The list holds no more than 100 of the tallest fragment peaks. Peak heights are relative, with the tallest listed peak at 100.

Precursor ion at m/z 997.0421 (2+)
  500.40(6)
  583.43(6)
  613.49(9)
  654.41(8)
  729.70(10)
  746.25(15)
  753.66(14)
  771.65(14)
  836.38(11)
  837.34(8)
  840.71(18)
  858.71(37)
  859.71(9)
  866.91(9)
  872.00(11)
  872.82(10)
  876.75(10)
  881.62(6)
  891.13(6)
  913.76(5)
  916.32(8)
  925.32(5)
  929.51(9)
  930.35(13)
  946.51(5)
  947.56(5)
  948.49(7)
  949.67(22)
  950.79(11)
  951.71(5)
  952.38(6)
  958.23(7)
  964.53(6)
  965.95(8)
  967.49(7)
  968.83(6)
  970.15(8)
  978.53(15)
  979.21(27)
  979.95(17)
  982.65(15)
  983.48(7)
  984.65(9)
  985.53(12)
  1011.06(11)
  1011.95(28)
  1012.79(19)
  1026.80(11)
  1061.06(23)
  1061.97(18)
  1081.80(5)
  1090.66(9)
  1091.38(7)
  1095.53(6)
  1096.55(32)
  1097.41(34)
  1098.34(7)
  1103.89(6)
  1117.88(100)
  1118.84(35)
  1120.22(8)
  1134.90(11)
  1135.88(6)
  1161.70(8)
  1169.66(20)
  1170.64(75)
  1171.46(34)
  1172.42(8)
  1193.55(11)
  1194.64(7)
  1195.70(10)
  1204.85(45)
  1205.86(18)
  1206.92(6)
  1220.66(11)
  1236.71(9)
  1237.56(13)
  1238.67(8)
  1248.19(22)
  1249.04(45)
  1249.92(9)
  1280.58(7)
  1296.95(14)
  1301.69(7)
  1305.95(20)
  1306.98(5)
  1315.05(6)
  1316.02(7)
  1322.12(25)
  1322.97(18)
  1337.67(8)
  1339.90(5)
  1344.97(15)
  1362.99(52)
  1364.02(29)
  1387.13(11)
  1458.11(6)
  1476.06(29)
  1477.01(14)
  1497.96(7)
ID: FLGTVLGTSPAPVVASFSSR
Match confidence: 0.99
Modified residues: none | Calculated mass: 1992.0680 Da | Precursor error: +0.8 ppm | Intensity explained: 35% | Bonds covered: 10 of 19 | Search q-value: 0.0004 | Order not fixed by the main ion series: F1-V5, P10-A11, P12-V13, F17-R20
Peak identities: {"y5": 583.43, "y6": 654.41, "y7": 753.66, "y9": 949.67, "y11": 1117.88, "y12": 1204.85, "y13": 1305.95, "y14": 1362.99, "y15": 1476.06, "b9": 876.75, "b14": 1339.90, "b16": 1497.96, "y14-H2O": 1344.97, "y15-H2O": 1458.11, "b8-H2O": 771.65, "b9-H2O": 858.71, "b11-H2O": 1026.80, "b9-H2O M+1": 859.71, "y9 M+1": 950.79, "y11 M+1": 1118.84, "y12 M+1": 1205.86, "y13 M+1": 1306.98, "y14 M+1": 1364.02, "y15 M+1": 1477.01}

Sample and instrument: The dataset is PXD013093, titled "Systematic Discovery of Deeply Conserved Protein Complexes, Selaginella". The sample comes from Selaginella moellendorffii. The sample: run type: fraction series; material: green tissue; extract: native protein extract, size exclusion chromatography; fraction: SEC fraction 30. Digestion: trypsin. Spectra were acquired on Orbitrap Fusion Lumos. MS2 resolution: low (0.5 m/z tolerance).